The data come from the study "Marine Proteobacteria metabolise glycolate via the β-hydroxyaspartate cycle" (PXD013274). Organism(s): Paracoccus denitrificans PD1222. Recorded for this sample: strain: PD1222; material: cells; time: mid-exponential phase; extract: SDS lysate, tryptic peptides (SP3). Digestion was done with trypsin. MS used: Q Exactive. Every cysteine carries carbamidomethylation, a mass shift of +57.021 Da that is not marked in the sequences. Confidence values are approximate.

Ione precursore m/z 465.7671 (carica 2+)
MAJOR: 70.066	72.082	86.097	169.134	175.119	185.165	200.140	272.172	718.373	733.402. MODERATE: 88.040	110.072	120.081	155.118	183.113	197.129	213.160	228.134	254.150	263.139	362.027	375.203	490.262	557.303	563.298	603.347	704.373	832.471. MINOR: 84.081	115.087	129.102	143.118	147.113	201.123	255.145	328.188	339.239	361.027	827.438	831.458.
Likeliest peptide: VIDLSLDR - 99%
Modifications: none | Explained intensity: 38% | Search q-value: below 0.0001 | Protein: Dihydrofolate synthase/folylpolyglutamate synthase (Pden_1988, A1B3I6) | Location: 18-25 | Observed mass: 929.520 Da | Residues whose order the peaks leave open: S5-D7
Fragment annotation: 175.119 = y1 +R, 490.262 = y4 +SLD, 603.347 = y5 +L, 718.373 = y6 +D, 831.458 = y7 +I, 213.160 = b2 +VI, 328.188 = b3 +D, 185.165 = a2, 72.082 = Imm-V, 86.097 = Imm-L/I, 88.040 = Imm-D